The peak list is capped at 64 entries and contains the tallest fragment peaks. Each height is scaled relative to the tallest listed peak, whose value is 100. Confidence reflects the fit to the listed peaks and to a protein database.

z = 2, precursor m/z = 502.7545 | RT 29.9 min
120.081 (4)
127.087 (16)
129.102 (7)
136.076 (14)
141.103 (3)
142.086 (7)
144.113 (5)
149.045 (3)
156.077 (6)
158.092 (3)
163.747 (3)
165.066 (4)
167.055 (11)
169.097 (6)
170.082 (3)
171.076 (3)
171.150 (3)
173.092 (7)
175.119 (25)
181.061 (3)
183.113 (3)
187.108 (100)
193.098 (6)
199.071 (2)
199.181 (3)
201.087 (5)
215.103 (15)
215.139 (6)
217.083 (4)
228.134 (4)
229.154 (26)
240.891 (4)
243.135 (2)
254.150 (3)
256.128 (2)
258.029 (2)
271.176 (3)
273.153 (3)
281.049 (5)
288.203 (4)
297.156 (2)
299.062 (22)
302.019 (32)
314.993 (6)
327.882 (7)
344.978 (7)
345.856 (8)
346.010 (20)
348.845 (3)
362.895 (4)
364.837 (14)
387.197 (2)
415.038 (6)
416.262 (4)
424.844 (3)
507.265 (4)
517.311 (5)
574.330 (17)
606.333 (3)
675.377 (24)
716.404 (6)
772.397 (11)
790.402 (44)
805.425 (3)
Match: DVDTGTQLR - 0.99
Formula: C40H69N13O17; Calculated mass: 1003.4934 Da; Backbone bonds with an ion: 7 of 8; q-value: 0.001; Protein: Kinesin motor domain-containing protein (PTSG_12978, F2UP92); Protein positions: 920-928
Annotated peaks: 158.092 y1-NH3, 175.119 y1, 187.108 a2, 199.071 internal DT-H2O, 215.103 b2, 217.083 internal DT, 271.176 y2-NH3, 288.203 y2, 387.197 y7-NH3++, 416.262 y3, 517.311 y4, 574.330 y5, 675.377 y6, 772.397 y7-H2O, 790.402 y7

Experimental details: Photoaffinity probe (7.5 µM) labelling with UV crosslinking, then click chemistry to biotin-TAMRA. Streptavidin enrichment with on-bead trypsin/Lys-C digestion, or in-gel digestion. Nano-LC on a 50 cm C18 column, DDA on Q Exactive Plus/HF. Proteins were proteolysed with trypsin.